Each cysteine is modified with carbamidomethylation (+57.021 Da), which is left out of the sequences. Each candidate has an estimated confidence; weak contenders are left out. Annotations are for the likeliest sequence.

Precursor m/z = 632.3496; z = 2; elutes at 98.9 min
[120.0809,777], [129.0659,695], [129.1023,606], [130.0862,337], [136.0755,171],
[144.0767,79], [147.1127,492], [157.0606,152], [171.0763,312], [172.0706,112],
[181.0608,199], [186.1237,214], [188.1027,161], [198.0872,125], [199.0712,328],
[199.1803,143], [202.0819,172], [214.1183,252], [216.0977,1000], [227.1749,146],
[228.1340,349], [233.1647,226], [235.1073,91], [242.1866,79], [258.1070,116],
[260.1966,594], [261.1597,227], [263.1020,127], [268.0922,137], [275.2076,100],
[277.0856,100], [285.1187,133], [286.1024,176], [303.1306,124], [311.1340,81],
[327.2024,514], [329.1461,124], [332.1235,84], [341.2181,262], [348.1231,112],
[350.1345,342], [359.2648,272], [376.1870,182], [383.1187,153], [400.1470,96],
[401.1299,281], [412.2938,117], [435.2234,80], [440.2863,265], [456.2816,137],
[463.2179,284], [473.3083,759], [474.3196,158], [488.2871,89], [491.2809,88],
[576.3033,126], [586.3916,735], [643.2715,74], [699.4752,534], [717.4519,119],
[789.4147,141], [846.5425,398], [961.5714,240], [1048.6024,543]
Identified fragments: y1 147.11 | y2 260.20 | y3 359.26 | y4 473.31 | y5 586.39 | y6 699.48 | y7 846.54 | y8 961.57 | y9 1048.60 | b2 216.10 | b3 303.13 | y1-H2O 129.10 | y1-NH3 130.09 | y2-H2O 242.19 | y4-NH3 456.28 | b2-H2O 198.09 | b2-NH3 199.07 | b3-H2O 285.12 | b3-NH3 286.10 | b4-H2O 400.15 | b4-NH3 401.13 | a2 188.10 | internal NV-CO 186.12 | internal LI-CO 199.18 | internal NS 202.08 | internal NV 214.12 | internal LI 227.17 | internal IN 228.13 | internal FL-CO 233.16 | internal DF-CO 235.11 | internal FL 261.16 | internal DF 263.10 | internal INV 327.20 | internal SDF-H2O 332.12 | internal LIN 341.22 | internal SDF 350.13 | internal DFL 376.19 | internal LINV 440.29 | internal SDFL 463.22 | internal FLIN 488.29 | F immonium 120.08
Top candidate: TNSDFLINVLK
Confidence: 99%
Modifications: none
Mass error: -1.9 ppm
Backbone bonds with an ion: 9 of 10
Residues the ladder does not order: T1-N2

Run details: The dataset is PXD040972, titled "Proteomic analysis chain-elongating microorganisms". Cell pellets lysed by bead beating in TEAB/NaDOC/B-PER, TCA precipitation, reduction, alkylation, trypsin digestion, HLB SPE; nanoLC C18 (EASY-nLC 1200) with Q Exactive Plus Orbitrap, DDA top 10, label-free quantification. Conditions of this sample: organism: Clostridium kluyveri-dominated enrichment culture; material: cell pellet; medium: mineral medium. Digestion of the proteins employed trypsin. Fragmented by HCD.